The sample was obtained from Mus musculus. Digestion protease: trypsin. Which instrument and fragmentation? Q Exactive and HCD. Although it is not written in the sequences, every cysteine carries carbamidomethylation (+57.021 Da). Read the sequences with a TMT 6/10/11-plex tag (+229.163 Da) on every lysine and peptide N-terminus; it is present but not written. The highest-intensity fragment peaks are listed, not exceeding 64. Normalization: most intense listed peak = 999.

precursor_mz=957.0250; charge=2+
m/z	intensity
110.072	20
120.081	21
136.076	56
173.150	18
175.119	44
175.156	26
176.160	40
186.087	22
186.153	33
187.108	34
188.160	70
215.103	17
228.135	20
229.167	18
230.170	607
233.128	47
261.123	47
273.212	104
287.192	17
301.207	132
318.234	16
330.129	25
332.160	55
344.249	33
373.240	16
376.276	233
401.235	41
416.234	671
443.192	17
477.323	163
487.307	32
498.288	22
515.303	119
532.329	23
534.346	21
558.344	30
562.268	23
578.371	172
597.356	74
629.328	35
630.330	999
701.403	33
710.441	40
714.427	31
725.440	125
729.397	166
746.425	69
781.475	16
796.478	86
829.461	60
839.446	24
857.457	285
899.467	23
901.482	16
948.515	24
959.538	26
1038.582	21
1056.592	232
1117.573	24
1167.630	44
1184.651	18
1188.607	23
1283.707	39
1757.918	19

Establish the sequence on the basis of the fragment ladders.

Precursor m/z 957.0250, charge 2+, neutral mass 1912.035 Da.

y series (read from the C-terminus; start 19.018, water plus a proton):
y1 376.276: +357.258 = K(+229.16)
y2 477.323: +101.047 = T
y3 578.371: +101.048 = T
y4 725.440: +147.069 = F
y5 796.478: +71.038 = A
y6 959.538: +163.060 = Y
y7 1056.592: +97.054 = P
y8 1184.651: +128.059 = Q
From the last y ion up to MH+: 728.39 = a stretch of undetermined residues

b-ion series, N-terminus onward, starting at 1.007 (a proton):
b1 301.207: +300.200 = A with the terminal +229.16
b2 416.234: +115.027 = D
b3 515.303: +99.069 = V
b4 630.330: +115.027 = D
b5 729.397: +99.067 = V
b6 857.457: +128.060 = Q
b8 1117.573: +260.116 = perhaps L/I + M(+15.99), or P + Y (order unknown)
b9 1188.607: +71.034 = A

So the match is ADVDVQPYAFTTK, and its mass works out to 1912.035 Da.

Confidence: 99%
Annotation:
mz,ion
120.081,Imm-F
136.076,Imm-Y
187.108,int DV-CO
215.103,int DV
228.135,int VQ
230.170,whole tag
233.128,int PY-CO
261.123,int PY
273.212,a1
301.207,b1
330.129,int DVD
332.160,int PYA
376.276,y1
416.234,b2
477.323,y2
487.307,a3
515.303,b3
578.371,y3
630.330,b4
701.403,a5
725.440,y4
729.397,b5
796.478,y5
829.461,a6
839.446,b6-H2O
857.457,b6
948.515,precursor-NH3++
959.538,y6
1038.582,y7-H2O
1056.592,y7
1117.573,b8
1167.630,y8-NH3
1184.651,y8
1188.607,b9